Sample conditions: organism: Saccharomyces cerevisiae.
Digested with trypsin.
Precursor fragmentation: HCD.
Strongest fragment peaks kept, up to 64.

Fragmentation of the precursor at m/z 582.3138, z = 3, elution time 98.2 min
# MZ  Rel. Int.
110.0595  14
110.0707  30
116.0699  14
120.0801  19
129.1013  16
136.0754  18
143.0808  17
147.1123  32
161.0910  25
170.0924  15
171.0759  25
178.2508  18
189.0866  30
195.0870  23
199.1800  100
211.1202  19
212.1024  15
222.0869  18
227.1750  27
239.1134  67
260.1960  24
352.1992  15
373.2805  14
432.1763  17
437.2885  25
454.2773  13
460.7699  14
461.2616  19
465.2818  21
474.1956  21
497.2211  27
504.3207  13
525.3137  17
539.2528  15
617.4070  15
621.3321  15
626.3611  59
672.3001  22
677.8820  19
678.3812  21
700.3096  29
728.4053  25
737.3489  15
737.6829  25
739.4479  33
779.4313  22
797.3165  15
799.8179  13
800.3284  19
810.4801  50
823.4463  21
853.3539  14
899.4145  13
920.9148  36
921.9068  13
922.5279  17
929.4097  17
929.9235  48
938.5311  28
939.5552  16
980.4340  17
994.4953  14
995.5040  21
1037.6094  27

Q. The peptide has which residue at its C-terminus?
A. Lysine, K.

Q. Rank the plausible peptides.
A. STTTM[Oxidation]GLVQALTAHLGK [0.99]

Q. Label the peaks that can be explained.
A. 147.1123 [y1 +K], 454.2773 [y4 +HLG], 525.3137 [y5 +A], 626.3611 [y6 +T], 739.4479 [y7 +L], 810.4801 [y8 +A], 938.5311 [y9 +Q], 1037.6094 [y10 +V], 677.8820 [y13^2 +M[Oxidation]GL], 728.4053 [y14^2 +T], 189.0866 [b2 +ST], 129.1013 [y1-H2O], 460.7699 [y9-H2O^2], 461.2616 [y9-NH3^2], 171.0759 [b2-H2O], 161.0910 [a2], 110.0707 [immonium H], 678.3812 [y13^2 13C]

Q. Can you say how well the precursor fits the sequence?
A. Error +0.4 ppm vs. calculated m/z 582.3136.

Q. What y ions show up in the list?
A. y1, y4, y5, y6, y7, y8, y9, y10, y13 and y14.

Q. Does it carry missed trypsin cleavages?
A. Count: 0.